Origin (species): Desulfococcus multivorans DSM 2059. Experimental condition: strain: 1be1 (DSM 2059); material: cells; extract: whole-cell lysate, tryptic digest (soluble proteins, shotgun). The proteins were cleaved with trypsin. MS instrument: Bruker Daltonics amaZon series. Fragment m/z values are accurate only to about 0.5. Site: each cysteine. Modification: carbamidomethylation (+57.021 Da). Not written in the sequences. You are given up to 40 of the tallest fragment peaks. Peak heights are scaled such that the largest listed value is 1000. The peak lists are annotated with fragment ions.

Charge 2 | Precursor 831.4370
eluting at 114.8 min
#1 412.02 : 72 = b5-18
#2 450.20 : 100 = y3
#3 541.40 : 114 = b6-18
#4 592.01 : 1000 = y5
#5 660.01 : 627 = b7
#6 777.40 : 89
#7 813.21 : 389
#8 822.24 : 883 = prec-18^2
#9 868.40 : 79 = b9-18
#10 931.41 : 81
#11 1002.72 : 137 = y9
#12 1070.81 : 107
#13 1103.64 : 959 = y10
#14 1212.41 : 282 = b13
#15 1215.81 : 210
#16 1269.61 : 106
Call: SGATIETPEALAAFQR
Confidence: 0.90
PTMs: none; Formula: C72H116N20O25; Monoisotopic mass: 1660.8420 Da; Error: +10.5 ppm; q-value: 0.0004; Species: Desulfococcus multivorans; Observed mass: 1660.859 Da; Residues the ladder does not order: S1-E6, P8-L11, F14-R16